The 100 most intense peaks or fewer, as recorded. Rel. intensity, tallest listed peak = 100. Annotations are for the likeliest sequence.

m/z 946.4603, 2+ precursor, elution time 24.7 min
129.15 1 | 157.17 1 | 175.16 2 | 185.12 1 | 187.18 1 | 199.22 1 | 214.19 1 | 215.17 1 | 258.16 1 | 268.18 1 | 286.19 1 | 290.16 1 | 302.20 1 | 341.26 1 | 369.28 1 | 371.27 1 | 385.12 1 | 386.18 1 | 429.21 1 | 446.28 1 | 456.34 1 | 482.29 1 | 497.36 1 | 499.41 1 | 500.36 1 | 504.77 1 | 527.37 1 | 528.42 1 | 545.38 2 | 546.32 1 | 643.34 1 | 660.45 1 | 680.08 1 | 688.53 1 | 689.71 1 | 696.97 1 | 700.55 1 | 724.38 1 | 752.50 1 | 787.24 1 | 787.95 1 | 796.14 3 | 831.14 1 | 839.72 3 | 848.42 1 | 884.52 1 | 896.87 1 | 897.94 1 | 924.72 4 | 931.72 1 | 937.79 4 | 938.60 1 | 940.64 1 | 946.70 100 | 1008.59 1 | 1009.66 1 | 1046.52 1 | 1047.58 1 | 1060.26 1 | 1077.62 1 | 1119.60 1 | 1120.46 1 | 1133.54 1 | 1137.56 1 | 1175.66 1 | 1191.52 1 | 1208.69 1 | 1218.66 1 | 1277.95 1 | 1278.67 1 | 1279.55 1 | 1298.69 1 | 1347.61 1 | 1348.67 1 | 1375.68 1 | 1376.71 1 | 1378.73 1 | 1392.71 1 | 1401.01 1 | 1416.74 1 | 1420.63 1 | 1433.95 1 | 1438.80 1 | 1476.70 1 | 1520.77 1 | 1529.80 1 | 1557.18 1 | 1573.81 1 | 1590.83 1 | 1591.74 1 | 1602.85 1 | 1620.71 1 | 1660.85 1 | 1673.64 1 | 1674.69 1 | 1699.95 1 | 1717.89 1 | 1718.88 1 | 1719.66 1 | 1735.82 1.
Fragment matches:
175.16	y1
290.16	y2
446.28	y3
545.38	y4
660.45	y5
1008.59	y8
504.77	y8^2
1137.56	y9
1208.69	y10
1392.71	y12
696.97	y12^2
796.14	y14^2
839.72	y15^2
215.17	b2
302.20	b3
500.36	b5
884.52	b9
1347.61	b13
1602.85	b15
1717.89	b16
157.17	y1-H2O
429.21	y3-NH3
527.37	y4-H2O
643.34	y5-NH3
1119.60	y9-H2O
1120.46	y9-NH3
1191.52	y10-NH3
1278.67	y11-NH3
1375.68	y12-NH3
1573.81	y14-NH3
1660.85	y15-NH3
482.29	b5-H2O
187.18	a2
371.27	a4
937.79	parent-H2O^2
546.32	y4 iso1
1009.66	y8 iso1
1279.55	y11-NH3 iso1
1348.67	b13 iso1
1376.71	y12-NH3 iso1
1718.88	b16 iso1
Proposed peptides:
1. TLSPTPSAEGYQDVRDR (99%)
Mods: none
Chemical formula: C79H126N24O30
Error: -0.6 ppm
Backbone bonds with an ion: 11 of 16
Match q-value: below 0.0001
Protein match: Actin-binding LIM protein 1 (Ablim1, Q8K4G5)
Residues: 473-489
Order taken from the database: T1-L2, P4-T5, P6-S7, G10-Q12

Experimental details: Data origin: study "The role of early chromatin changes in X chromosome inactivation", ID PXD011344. Organism of origin: Mus musculus. Experimental condition: strain: TX1072 female embryonic stem cell line or derived clone; material: embryonic stem cell nuclear extract; extract: anti-FLAG immunoprecipitation, on-bead digest. The sample was digested using trypsin. The peptide ions were fragmented by HCD; the mass spectrometer was Orbitrap Fusion. Low-resolution MS/MS; allow 0.5 m/z on fragment masses.